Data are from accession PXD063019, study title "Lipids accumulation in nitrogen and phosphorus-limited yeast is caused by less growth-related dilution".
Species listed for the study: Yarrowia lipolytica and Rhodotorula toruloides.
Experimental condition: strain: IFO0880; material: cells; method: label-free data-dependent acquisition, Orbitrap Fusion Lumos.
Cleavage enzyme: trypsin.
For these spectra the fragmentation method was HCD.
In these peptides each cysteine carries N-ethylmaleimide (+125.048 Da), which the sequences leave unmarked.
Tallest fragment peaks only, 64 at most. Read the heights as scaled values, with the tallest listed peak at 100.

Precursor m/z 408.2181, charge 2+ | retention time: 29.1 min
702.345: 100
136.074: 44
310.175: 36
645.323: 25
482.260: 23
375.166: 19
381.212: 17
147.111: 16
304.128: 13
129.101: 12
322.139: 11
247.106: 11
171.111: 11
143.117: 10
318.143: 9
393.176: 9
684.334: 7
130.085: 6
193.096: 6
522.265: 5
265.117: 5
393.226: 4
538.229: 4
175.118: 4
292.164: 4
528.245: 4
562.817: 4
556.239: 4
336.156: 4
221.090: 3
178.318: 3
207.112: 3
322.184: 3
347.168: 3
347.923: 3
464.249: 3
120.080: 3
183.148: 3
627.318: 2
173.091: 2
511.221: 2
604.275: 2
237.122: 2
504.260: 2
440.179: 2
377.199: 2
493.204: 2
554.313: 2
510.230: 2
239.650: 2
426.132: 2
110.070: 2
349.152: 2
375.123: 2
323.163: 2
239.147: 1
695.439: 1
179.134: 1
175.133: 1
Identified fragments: 147.111 y1 +K | 310.175 y2 +Y | 381.212 y3 +A | 482.260 y4 +T | 645.323 y5 +Y | 323.163 y5^2 | 702.345 y6 +G | 171.111 b2 +LG | 129.101 y1-H2O | 130.085 y1-NH3 | 292.164 y2-H2O | 464.249 y4-H2O | 627.318 y5-H2O | 684.334 y6-H2O | 143.117 a2 | 173.091 int. TA | 193.096 int. GY-CO | 221.090 int. GY | 237.122 int. YT-CO | 247.106 int. YT-H2O | 265.117 int. YT | 304.128 int. GYT-H2O | 318.143 int. YTA-H2O | 322.139 int. GYT | 336.156 int. YTA | 393.176 int. GYTA | 136.074 immonium Y
Likeliest peptide: LGYTAYK
Match probability: 0.99
Mods: none
Explained intensity: 81%
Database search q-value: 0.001
Residues the ladder does not order: none